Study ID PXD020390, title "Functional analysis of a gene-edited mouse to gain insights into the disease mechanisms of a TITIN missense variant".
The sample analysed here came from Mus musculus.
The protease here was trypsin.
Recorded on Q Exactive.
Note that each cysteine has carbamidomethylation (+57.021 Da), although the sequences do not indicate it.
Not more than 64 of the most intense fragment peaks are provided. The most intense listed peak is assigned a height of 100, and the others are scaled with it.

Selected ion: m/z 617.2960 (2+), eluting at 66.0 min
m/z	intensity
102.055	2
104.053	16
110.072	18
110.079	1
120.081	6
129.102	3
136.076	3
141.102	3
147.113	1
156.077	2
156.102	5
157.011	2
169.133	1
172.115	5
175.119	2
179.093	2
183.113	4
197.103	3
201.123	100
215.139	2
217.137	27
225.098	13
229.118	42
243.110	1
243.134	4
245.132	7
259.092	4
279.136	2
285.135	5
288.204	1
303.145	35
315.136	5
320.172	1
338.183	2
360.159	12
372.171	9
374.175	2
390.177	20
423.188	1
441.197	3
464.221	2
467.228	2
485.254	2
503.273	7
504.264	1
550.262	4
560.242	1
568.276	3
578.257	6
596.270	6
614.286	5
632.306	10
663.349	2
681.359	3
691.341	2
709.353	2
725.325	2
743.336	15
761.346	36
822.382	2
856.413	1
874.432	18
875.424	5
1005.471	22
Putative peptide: DIMIEELSHF
Probability correct: 99%
Lower-ranked matches: n/a
Modified residues: none
Chemical formula: C55H84N12O18S
Backbone bonds with an ion: 6 of 9
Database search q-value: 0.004
Protein match: Myozenin-2 (Myoz2, Q9JJW5)
Protein positions: 41-50
Observed mass: 1232.577 Da
Assignments: [(303.145, "y(2) +HF"), (390.177, "y(3) +S"), (632.306, "y(5) +EL"), (761.346, "y(6) +E"), (874.432, "y(7) +I"), (1005.471, "y(8) +M"), (229.118, "b(2) +DI"), (360.159, "b(3) +M"), (285.135, "y(2)-H2O"), (372.171, "y(3)-H2O"), (485.254, "y(4)-H2O"), (743.336, "y(6)-H2O"), (856.413, "y(7)-H2O"), (201.123, "a(2)"), (197.103, "internal SH-CO"), (215.139, "internal IE-CO"), (217.137, "internal IM-CO"), (225.098, "internal SH"), (243.134, "internal IE"), (245.132, "internal IM"), (259.092, "internal EE"), (320.172, "internal LSH-H2O"), (338.183, "internal LSH"), (374.175, "internal MIE"), (467.228, "internal ELSH"), (102.055, "Imm-E"), (104.053, "Imm-M"), (110.072, "Imm-H"), (120.081, "Imm-F")]